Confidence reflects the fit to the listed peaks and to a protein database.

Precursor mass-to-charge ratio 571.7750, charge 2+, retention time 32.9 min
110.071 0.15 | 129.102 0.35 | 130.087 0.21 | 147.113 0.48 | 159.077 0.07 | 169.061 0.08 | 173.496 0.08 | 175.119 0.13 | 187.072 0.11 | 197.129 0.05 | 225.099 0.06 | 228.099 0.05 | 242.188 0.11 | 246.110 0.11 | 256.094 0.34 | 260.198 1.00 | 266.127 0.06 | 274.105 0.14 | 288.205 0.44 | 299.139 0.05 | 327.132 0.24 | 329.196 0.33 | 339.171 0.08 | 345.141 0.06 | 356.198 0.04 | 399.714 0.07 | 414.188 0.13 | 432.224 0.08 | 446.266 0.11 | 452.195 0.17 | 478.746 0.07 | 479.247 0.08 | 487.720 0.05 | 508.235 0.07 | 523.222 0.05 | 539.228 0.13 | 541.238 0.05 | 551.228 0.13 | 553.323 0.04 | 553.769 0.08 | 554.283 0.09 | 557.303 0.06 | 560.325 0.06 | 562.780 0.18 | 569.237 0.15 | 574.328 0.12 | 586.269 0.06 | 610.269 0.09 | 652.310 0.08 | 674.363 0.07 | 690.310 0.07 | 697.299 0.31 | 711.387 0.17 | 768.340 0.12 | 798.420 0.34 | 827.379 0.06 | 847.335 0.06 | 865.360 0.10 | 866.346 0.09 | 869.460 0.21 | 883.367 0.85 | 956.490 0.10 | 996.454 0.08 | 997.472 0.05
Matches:
#1 (+27.99)-SASASHQADIK - fairly high, 85%
Precursor error: -0.8 ppm; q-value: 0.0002; Species: Homo sapiens; Measured neutral mass: 1141.535 Da; Residues the ladder does not order: S1-A2
Explained peaks: 147.113 y(1) +K | 260.198 y(2) +I | 446.266 y(4) +AD | 574.328 y(5) +Q | 711.387 y(6) +H | 356.198 y(6)^2+ | 798.420 y(7) +S | 399.714 y(7)^2+ | 869.460 y(8) +A | 956.490 y(9) +S | 478.746 y(9)^2+ | 187.072 b(2) +(+27.99)-SA | 274.105 b(3) +S | 345.141 b(4) +A | 569.237 b(6) +SH | 697.299 b(7) +Q | 768.340 b(8) +A | 883.367 b(9) +D | 996.454 b(10) +I | 129.102 y(1)-H2O | 130.087 y(1)-NH3 | 242.188 y(2)-H2O | 557.303 y(5)-NH3 | 169.061 b(2)-H2O | 256.094 b(3)-H2O | 327.132 b(4)-H2O | 551.228 b(6)-H2O | 865.360 b(9)-H2O | 866.346 b(9)-NH3 | 159.077 a(2) | 246.110 a(3) | 562.780 prec-H2O^2+ | 225.099 SH internal | 266.127 HQ internal | 452.195 HQAD internal | 110.071 H immonium | 479.247 y(9)^2+ 13C

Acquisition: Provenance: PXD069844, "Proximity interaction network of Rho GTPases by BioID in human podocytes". The sample derives from Homo sapiens. Sample details: material: immortalized podocytes, streptavidin pulldown; treatment: BioID bait Cdc42; genotype: wild type. Enzymatic digestion was performed using trypsin. The instrument was Orbitrap Fusion.